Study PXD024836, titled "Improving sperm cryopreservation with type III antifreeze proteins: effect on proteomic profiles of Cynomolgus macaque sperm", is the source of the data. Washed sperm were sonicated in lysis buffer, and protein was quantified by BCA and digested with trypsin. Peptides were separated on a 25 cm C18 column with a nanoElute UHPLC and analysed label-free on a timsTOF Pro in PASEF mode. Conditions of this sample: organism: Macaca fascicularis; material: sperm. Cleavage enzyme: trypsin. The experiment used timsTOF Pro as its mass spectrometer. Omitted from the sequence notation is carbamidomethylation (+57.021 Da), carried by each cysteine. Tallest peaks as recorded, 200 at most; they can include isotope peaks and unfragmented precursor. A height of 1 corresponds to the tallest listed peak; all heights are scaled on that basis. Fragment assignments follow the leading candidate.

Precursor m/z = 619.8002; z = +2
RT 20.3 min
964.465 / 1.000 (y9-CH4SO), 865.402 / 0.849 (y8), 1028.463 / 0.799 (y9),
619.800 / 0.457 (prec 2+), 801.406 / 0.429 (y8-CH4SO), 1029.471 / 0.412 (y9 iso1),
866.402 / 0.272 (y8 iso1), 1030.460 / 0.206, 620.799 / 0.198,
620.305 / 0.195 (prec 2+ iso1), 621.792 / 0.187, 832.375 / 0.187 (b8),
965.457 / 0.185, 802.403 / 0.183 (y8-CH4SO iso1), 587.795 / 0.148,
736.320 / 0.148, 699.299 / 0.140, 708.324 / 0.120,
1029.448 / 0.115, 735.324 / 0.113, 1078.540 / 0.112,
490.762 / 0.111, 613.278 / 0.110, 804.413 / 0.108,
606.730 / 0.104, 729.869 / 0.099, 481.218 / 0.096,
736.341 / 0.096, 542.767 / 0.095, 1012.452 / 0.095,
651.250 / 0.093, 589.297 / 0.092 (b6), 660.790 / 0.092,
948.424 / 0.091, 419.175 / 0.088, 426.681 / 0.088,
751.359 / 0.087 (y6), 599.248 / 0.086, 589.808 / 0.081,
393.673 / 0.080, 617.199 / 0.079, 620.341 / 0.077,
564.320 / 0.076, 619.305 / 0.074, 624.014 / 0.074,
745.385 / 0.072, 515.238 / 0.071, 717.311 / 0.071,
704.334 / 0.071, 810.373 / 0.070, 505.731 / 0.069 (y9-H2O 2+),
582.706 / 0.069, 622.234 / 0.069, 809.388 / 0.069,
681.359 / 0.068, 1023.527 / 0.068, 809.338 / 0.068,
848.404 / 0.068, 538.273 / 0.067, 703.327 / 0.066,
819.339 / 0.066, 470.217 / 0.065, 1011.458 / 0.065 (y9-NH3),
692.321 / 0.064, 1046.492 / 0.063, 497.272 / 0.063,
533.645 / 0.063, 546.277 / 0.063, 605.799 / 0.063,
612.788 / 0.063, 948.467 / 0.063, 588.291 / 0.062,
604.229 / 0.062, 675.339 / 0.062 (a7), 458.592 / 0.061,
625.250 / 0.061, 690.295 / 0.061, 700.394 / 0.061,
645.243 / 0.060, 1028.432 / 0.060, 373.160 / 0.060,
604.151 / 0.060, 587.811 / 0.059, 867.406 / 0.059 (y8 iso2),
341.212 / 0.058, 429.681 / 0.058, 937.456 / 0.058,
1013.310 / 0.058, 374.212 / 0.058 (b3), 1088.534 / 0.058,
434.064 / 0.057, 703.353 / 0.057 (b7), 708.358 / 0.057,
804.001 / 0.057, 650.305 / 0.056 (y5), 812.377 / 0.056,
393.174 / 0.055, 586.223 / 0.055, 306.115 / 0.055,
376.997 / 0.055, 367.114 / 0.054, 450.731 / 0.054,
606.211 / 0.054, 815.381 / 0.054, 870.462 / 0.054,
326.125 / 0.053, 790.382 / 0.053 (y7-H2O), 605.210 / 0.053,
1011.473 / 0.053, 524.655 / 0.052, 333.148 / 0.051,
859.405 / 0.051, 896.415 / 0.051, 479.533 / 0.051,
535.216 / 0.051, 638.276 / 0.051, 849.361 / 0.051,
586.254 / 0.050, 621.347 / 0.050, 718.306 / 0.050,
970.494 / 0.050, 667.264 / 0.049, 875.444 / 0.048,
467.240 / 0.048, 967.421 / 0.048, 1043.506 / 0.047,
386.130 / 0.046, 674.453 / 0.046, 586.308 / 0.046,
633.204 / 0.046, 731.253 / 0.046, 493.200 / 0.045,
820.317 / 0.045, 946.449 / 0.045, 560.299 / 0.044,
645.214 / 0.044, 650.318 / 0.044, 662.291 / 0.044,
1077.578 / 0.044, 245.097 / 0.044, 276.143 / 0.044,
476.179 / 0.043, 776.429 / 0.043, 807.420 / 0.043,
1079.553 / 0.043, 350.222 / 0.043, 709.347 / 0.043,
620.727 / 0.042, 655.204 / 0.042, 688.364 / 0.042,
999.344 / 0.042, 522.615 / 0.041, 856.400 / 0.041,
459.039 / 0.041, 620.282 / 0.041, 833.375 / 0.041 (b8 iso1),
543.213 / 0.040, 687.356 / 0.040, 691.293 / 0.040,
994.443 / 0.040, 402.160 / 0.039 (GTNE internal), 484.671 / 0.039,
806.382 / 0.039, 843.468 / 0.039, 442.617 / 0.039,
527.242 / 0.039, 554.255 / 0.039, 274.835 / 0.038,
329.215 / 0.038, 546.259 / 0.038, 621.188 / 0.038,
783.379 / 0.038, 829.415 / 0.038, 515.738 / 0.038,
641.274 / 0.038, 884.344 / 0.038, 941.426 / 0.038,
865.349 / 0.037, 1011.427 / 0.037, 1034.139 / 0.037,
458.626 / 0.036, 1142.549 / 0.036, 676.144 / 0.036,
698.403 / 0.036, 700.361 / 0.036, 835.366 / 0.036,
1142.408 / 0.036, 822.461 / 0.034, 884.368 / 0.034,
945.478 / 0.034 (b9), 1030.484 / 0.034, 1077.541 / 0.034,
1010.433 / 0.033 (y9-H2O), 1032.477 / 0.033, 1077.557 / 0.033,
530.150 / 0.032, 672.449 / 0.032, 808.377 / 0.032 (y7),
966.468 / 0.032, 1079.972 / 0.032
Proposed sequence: PIYGGTNEIM[Oxidation]K
Chance of being right: 99%
PTMs: oxidation on M10 | Elemental formula: C54H87N13O18S | Precursor mass error: -12.4 ppm | Order not fixed by the main ion series: P1-I2, M10-K11